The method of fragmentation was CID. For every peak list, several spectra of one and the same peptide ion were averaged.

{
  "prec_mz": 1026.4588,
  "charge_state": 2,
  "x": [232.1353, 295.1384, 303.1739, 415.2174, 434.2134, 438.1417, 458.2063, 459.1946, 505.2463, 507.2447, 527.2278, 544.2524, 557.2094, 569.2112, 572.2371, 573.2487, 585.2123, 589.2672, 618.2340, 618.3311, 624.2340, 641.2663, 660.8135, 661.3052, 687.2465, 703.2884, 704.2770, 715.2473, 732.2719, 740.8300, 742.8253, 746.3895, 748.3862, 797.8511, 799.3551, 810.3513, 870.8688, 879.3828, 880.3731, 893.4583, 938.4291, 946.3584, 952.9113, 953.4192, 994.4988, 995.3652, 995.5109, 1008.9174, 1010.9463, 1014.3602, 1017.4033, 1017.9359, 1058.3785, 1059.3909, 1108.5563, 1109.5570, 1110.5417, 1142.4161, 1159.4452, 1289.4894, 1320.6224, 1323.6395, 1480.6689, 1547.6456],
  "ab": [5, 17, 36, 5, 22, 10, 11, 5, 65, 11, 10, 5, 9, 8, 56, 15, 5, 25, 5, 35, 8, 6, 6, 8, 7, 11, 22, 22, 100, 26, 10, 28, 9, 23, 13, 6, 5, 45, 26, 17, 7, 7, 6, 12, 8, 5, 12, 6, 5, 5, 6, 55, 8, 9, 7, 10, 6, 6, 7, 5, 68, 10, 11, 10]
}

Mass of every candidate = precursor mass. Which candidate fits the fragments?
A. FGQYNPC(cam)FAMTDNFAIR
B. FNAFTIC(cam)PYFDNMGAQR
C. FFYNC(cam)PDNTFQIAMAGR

C, peptide FFYNC(cam)PDNTFQIAMAGR. Matched b and y ions: 1 for A, 3 for B and 23 for C.

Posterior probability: 99%
Fragment ions:
y2	232.1353
b2	295.1384
y3	303.1739
y4	434.2134
internal YNC(cam)	438.1417
b3	458.2063
y5	505.2463
a4	544.2524
b4	572.2371
b4 13C	573.2487
internal FYNC(cam)	585.2123
y6	618.3311
y12++	660.8135
y12++ 13C	661.3052
internal PDNTFQ	703.2884
a5	704.2770
b5-NH3	715.2473
b5	732.2719
y13++	740.8300
y7	746.3895
y14++	797.8511
y15-NH3++	870.8688
y15++	879.3828
y8	893.4583
y16++	952.9113
y16++ 13C	953.4192
y9	994.4988
p-NH3++	1017.9359
b8	1058.3785
b8 13C	1059.3909
y10	1108.5563
y10 13C	1109.5570
y10 13C2	1110.5417
b9-NH3	1142.4161
b9	1159.4452
b10-NH3	1289.4894
y12	1320.6224
y13	1480.6689
b12	1547.6456